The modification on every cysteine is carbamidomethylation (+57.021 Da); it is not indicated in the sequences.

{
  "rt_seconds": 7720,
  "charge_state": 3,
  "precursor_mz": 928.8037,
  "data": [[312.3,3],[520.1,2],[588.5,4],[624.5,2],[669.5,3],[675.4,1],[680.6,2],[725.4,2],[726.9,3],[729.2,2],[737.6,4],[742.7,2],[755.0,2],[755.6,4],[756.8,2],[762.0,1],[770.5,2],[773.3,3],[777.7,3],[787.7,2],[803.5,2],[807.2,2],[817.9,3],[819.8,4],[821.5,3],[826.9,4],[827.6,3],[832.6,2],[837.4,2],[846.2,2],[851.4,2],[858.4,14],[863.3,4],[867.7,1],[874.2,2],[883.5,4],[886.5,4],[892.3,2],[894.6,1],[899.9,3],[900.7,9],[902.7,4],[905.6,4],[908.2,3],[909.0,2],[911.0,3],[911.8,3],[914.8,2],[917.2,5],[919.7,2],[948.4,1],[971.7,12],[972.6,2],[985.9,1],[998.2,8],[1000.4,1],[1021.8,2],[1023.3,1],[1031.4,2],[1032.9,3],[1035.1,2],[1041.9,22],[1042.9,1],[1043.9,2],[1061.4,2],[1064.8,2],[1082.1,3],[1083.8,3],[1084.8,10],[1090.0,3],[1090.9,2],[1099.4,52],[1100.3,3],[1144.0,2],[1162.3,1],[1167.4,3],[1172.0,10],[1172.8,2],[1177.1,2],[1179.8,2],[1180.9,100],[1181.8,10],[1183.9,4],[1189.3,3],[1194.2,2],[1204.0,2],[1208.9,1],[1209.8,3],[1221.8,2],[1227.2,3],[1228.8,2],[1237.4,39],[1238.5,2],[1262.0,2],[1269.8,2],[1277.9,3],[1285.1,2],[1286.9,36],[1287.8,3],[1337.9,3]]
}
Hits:
- LVVLYDSNDISLDGELNKAFSENTK (99%)
Modifications: none | Protein match: Transketolase (tkt, P66962) | Position in protein: 179-203 | Taxon: Staphylococcus aureus | Stretches of unproven order: L1-V2, N8-D9, S11-L12, G14-K25
Assignments: {"b3": 312.3, "b5": 588.5, "y12 2+": 669.5, "y13 2+": 726.9, "y15 2+": 826.9, "y23 3+": 858.4, "y16 2+": 883.5, "b8-H2O": 886.5, "y18 2+": 998.2, "y19 2+": 1041.9, "y20 2+": 1099.4, "y21-NH3 2+ or y21-H2O 2+": 1172.0, "y21 2+": 1180.9, "y22 2+": 1237.4, "y23 2+": 1286.9}

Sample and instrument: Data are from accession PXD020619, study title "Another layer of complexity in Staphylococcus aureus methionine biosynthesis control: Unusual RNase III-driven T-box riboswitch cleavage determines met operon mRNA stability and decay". This one is from Staphylococcus aureus subsp. aureus str. Newman. The peptides come from proteins digested with trypsin. How were the ions fragmented? By CID. Fragment masses are of low resolution, good to about 0.5 m/z.